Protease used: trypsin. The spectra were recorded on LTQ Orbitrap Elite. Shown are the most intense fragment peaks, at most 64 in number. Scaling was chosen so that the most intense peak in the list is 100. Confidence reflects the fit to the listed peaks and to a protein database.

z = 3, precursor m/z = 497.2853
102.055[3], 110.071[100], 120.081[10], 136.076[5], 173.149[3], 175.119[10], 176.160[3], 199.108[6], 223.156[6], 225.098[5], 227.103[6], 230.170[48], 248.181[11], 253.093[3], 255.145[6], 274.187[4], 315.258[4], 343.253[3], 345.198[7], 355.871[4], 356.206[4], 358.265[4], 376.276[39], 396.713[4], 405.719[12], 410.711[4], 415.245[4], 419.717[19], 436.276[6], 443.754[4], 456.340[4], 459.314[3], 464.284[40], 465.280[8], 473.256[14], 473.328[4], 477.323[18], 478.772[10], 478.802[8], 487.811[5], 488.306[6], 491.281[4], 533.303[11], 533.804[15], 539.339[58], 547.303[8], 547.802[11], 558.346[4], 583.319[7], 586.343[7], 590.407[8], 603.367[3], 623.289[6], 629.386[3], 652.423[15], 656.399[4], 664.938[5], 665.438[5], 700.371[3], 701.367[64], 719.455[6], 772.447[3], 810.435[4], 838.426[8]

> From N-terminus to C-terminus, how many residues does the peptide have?
8 residues long.

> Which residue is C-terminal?
That is lysine (K).

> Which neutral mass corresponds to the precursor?
A neutral mass of 1488.834 Da follows from (m/z − 1.00728) × 3.

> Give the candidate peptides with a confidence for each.
[TMT6plex]-DQLDHIYK[TMT6plex]
Reliability: 99%

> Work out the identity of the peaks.
- y1 +K[TMT6plex], 376.276
- y2 +Y, 539.339
- y3 +I, 652.423
- b1 +[TMT6plex]-D, 345.198
- b2 +Q, 473.256
- b3 +L, 586.343
- b4 +D, 701.367
- b5 +H, 838.426
- b5^2+, 419.717
- y1-H2O, 358.265
- y5-H2O^2+, 443.754
- b5-H2O^2+, 410.711
- a3, 558.346
- a5, 810.435
- prec-H2O^3+, 491.281
- internal DH-CO, 225.098
- internal DH, 253.093
- H immonium, 110.071
- Y immonium, 136.076
- whole tag, 230.170

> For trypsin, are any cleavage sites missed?
No site was missed.

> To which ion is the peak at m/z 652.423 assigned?
The ion y3 gives the peak at m/z 652.423; it corresponds to the last 3 residues (IYK), charge 1+.